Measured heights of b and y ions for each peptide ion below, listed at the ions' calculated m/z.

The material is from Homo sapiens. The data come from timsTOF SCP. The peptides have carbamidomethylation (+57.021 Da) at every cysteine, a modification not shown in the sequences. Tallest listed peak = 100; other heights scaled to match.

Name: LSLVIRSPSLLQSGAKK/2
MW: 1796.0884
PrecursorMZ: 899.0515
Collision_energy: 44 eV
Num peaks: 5
490.2984 55 y5
618.3569 58 y6
682.4610 80 b6
731.4410 100 y7
769.4930 52 b7

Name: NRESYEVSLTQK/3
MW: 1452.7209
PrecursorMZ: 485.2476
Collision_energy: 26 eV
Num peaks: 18
271.1513 9 b2
275.1714 20 y2
325.6483 24 b5²⁺
376.2191 39 y3
390.1696 20 b6²⁺
400.1939 22 b3
439.7038 30 b7²⁺
483.2198 27 b8²⁺
487.2259 83 b4
489.3031 47 y4
576.3351 97 y5
650.2892 100 b5
675.4036 26 y6
779.3318 45 b6
804.4462 21 y7
878.4003 10 b7
965.4323 11 b8
1183.5841 10 y10

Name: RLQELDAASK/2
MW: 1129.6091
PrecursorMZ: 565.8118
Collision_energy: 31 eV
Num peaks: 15
234.1448 44 y2
270.1924 31 b2
305.1819 72 y3
376.2191 46 y4
398.2510 16 b3
491.2460 34 y5
527.2936 53 b4
604.3301 22 y6
640.3777 52 b5
733.3727 21 y7
755.4046 100 b6
826.4418 79 b7
861.4312 6 y8
897.4789 89 b8
984.5109 16 b9

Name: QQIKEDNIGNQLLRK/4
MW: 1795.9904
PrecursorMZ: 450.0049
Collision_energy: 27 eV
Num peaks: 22
303.2139 17 y2
370.2085 27 b3
386.2454 34 y6²⁺
414.7561 24 y7²⁺
416.2980 100 y3
471.2982 18 y8²⁺
485.2536 32 b8²⁺
513.7643 25 b9²⁺
528.3196 28 y9²⁺
529.3820 81 y4
570.7858 10 b10²⁺
585.8331 30 y10²⁺
627.3461 14 b5
650.3544 19 y11²⁺
657.4406 14 y5
714.4019 22 y12²⁺
742.3730 26 b6
771.4835 19 y6
825.9497 12 b14²⁺
828.5050 18 y7
856.4159 23 b7
941.5891 22 y8

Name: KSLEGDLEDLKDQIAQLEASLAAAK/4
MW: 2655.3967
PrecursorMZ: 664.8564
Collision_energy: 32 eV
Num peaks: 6
560.3402 77 y6
630.3093 65 b6
760.4199 66 y8
873.5040 48 y9
892.4573 100 b16²⁺
948.9993 90 b17²⁺

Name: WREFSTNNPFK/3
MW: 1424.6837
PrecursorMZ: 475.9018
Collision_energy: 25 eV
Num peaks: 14
294.1812 67 y2
353.6690 98 b5²⁺
391.2340 28 y3
472.2303 91 b3
505.2769 19 y4
619.2987 100 b4
619.3198 69 y5
620.3094 7 y10²⁺
706.3307 59 b5
720.3675 80 y6
807.3784 70 b6
807.3995 66 y7
921.4213 65 b7
1035.4642 20 b8

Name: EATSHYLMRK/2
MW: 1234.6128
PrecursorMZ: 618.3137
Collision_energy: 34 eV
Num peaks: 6
302.1347 80 b3
389.1667 75 b4
710.4018 51 y5
847.4607 100 y6
934.4927 74 y7
1035.5404 93 y8

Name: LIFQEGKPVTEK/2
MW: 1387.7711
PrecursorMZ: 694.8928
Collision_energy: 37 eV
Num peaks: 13
276.1554 68 y2
374.2438 47 b3
377.2031 42 y3
476.2715 26 y4
502.3024 64 b4
573.3243 100 y5
631.3450 47 b5
688.3665 78 b6
701.4192 75 y6
758.4407 68 y7
887.4833 37 y8
1015.5419 46 y9
1162.6102 50 y10

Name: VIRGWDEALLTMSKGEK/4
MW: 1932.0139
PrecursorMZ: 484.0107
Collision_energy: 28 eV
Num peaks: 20
276.1554 29 y2
333.1768 49 y3
369.2609 42 b3
390.6996 85 y7²⁺
426.2823 65 b4
428.7192 80 b7²⁺
447.2417 96 y8²⁺
461.2718 19 y4
503.7837 76 y9²⁺
539.3022 41 y10²⁺
548.3038 49 y5
612.3616 52 b5
679.3444 51 y6
727.3886 51 b6
780.3920 38 y7
829.4402 55 b15²⁺
856.4312 27 b7
893.4761 100 y8
927.4683 51 b8
1006.5601 45 y9